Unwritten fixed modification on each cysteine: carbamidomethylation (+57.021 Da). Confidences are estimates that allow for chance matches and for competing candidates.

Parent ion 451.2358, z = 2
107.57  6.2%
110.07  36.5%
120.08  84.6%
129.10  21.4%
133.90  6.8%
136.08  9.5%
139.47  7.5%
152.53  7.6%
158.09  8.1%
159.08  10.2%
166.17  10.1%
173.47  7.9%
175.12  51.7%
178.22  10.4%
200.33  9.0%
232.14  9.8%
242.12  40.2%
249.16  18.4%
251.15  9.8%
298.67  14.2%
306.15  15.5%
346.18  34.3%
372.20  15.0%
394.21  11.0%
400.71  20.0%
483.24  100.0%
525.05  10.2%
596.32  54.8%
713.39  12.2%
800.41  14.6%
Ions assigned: 175.12: y(1) +R | 232.14: y(2) +G | 346.18: y(3) +N | 483.24: y(4) +H | 242.12: y(4)(2+) | 596.32: y(5) +L | 298.67: y(5)(2+) | 372.20: y(6)(2+) +F | 800.41: y(7) +G | 400.71: y(7)(2+) | 159.08: b(2) +TG | 306.15: b(3) +F | 158.09: y(1)-NH3 | 251.15: internal LH | 110.07: Imm-H | 120.08: Imm-F
Hits:
* TGFLHNGR (0.99)
Elemental formula: C39H60N14O11 | Calculated mass: 900.4566 Da | Mass error: +0.5 ppm | Share of listed intensity explained: 78% | Bond coverage: 7 of 7 | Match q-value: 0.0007

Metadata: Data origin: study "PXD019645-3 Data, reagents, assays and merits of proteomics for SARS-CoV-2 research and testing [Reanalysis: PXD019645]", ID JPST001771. Sample details: material: cells. Digest: trypsin. The mass spectrometer was Orbitrap Fusion Lumos.